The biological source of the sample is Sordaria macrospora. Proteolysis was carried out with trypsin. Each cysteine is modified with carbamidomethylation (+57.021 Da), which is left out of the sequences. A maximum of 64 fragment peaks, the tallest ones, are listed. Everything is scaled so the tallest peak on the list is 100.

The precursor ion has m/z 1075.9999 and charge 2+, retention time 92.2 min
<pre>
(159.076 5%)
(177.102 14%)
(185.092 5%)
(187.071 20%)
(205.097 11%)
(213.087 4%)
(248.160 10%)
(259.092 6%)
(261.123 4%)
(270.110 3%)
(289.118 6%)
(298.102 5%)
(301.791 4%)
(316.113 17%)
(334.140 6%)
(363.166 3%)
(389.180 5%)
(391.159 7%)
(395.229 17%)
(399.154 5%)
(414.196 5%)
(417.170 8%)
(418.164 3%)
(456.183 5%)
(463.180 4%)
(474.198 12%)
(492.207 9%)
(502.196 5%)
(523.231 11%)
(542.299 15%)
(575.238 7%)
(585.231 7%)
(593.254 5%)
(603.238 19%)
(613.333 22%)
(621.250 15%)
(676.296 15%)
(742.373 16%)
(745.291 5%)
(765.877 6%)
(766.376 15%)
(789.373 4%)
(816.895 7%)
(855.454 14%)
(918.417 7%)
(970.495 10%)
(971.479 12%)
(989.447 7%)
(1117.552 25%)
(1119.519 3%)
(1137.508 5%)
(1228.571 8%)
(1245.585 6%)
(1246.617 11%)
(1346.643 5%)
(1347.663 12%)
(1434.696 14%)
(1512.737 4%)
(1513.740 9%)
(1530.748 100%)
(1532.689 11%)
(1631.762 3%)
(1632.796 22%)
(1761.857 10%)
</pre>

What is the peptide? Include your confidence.
GFGEETPSTQFDIEAFFTK [fairly confident, 95%]

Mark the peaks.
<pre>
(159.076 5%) internal GE-28
(177.102 14%) a2
(185.092 5%) internal PS
(187.071 20%) internal GE
(205.097 11%) b2
(213.087 4%) unknown
(248.160 10%) y2
(259.092 6%) internal EE
(261.123 4%) unknown
(270.110 3%) unknown
(289.118 6%) unknown
(298.102 5%) internal GEE-18
(301.791 4%) unknown
(316.113 17%) internal GEE
(334.140 6%) internal FGE
(363.166 3%) a4
(389.180 5%) unknown
(391.159 7%) b4
(395.229 17%) y3
(399.154 5%) unknown
(414.196 5%) internal PSTQ
(417.170 8%) unknown
(418.164 3%) unknown
(456.183 5%) unknown
(463.180 4%) internal FGEE
(474.198 12%) unknown
(492.207 9%) internal TQFD
(502.196 5%) b5-18
(523.231 11%) unknown
(542.299 15%) y4
(575.238 7%) unknown
(585.231 7%) unknown
(593.254 5%) a6
(603.238 19%) b6-18
(613.333 22%) y5
(621.250 15%) b6
(676.296 15%) internal PSTQFD
(742.373 16%) y6
(745.291 5%) unknown
(765.877 6%) y13^2
(766.376 15%) unknown
(789.373 4%) unknown
(816.895 7%) unknown
(855.454 14%) y7
(918.417 7%) unknown
(970.495 10%) y8
(971.479 12%) unknown
(989.447 7%) unknown
(1117.552 25%) y9
(1119.519 3%) unknown
(1137.508 5%) unknown
(1228.571 8%) y10-17
(1245.585 6%) unknown
(1246.617 11%) unknown
(1346.643 5%) unknown
(1347.663 12%) unknown
(1434.696 14%) unknown
(1512.737 4%) y13-18
(1513.740 9%) unknown
(1530.748 100%) y13
(1532.689 11%) unknown
(1631.762 3%) unknown
(1632.796 22%) unknown
(1761.857 10%) unknown
</pre>

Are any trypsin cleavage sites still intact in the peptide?
None were missed.

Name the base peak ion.
The identity of the m/z 1530.748 peak is y13: the last 13 residues (PSTQFDIEAFFTK), charge 1+.

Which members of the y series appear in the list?
y2, y3, y4, y5, y6, y7, y8, y9 and y13.